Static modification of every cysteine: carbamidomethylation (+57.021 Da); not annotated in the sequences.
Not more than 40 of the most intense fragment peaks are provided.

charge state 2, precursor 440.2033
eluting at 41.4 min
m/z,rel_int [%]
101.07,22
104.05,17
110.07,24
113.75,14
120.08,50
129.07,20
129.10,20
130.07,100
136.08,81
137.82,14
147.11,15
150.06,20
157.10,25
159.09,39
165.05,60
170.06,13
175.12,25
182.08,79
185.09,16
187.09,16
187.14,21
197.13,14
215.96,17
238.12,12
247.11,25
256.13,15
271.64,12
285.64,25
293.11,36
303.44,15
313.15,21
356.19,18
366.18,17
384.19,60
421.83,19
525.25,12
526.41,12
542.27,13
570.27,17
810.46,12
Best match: SPAGAWQY
Est. probability: 0.99
Modified residues: none | Elemental formula: C41H54N10O12 | Calculated mass: 878.3923 Da | Intensity explained: 44% | Bonds covered: 6 of 7 | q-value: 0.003 | Protein: Catalase-peroxidase (katG, P9WIE5) | Protein positions: 346-353 | Observed mass: 878.392 Da | Specificity: one end was not made by the enzyme | Order taken from the database: S1-P2
Interpreted peaks: 182.08 -> y1, 185.09 -> b2, 256.13 -> b3, 313.15 -> b4, 384.19 -> b5, 570.27 -> b6, 293.11 -> y2-NH3, 238.12 -> b3-H2O, 366.18 -> b5-H2O, 157.10 -> a2, 356.19 -> a5, 542.27 -> a6, 101.07 -> imm. Q, 136.08 -> imm. Y, 159.09 -> imm. W

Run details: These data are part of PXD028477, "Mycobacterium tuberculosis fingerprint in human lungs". The study covers Homo sapiens and Mycobacterium tuberculosis H37Rv. Sample details: material: exhaled breath condensate; extract: total protein, trypsin digest. The protease used was trypsin. The data come from Q Exactive HF-X.